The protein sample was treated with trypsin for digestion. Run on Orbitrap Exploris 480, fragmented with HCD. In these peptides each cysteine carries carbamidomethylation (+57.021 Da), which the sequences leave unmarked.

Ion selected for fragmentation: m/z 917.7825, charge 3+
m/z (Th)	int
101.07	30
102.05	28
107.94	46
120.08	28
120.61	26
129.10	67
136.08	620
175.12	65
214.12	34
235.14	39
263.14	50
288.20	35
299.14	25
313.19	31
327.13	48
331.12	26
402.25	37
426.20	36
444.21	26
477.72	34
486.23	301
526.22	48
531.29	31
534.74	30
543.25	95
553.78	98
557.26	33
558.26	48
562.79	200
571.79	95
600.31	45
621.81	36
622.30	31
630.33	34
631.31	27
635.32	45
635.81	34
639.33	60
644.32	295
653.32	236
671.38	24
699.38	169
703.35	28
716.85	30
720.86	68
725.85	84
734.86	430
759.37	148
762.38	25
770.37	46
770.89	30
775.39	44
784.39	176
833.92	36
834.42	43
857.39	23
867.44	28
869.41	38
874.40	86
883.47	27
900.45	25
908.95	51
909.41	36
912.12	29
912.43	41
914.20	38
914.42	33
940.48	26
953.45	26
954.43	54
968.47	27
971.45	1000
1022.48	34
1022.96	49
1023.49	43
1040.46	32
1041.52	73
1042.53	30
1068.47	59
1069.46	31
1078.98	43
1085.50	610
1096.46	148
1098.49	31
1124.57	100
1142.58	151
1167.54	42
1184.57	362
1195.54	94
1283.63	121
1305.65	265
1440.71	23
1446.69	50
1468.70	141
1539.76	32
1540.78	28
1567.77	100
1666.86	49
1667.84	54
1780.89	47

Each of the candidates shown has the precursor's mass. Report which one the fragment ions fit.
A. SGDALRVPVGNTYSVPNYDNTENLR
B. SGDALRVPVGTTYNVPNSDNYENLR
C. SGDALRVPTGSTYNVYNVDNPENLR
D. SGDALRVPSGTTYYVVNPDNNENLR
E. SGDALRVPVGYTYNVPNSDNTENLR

D, peptide SGDALRVPSGTTYYVVNPDNNENLR. b and y ions matched in the spectrum: 8 for A, 8 for B, 14 for C, 29 for D and 8 for E.

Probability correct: 99%
Fragment assignments:
- imm E, 102.05
- imm Y, 136.08
- y1+, 175.12
- VN internal, 214.12
- YV-CO internal, 235.14
- YV internal, 263.14
- y2+, 288.20
- YY-CO internal, 299.14
- VVN internal, 313.19
- YY internal, 327.13
- b4+, 331.12
- y3+, 402.25
- b5-H2O+, 426.20
- b5+, 444.21
- y8-NH3++, 477.72
- y8++, 486.23
- y4+, 531.29
- y9-NH3++, 534.74
- y9++, 543.25
- b12-H2O++, 562.79
- b12++, 571.79
- b6+, 600.31
- b13-H2O++, 644.32
- b13++, 653.32
- b7+, 699.38
- b14-H2O++, 725.85
- b14++, 734.86
- y6+, 759.37
- b15-H2O++, 775.39
- b15++, 784.39
- b16++, 833.92
- b16++ M+1, 834.42
- y7+, 874.40
- b9+, 883.47
- b10+, 940.48
- y8-H2O+, 953.45
- y8-NH3+, 954.43
- y8+, 971.45
- y9-NH3+, 1068.47
- y9+, 1085.50
- b12-H2O+, 1124.57
- b12+, 1142.58
- y10-NH3+, 1167.54
- y10+, 1184.57
- y11+, 1283.63
- b13+, 1305.65
- a14+, 1440.71
- y12+, 1446.69
- b14+, 1468.70
- b15+, 1567.77
- b17+, 1780.89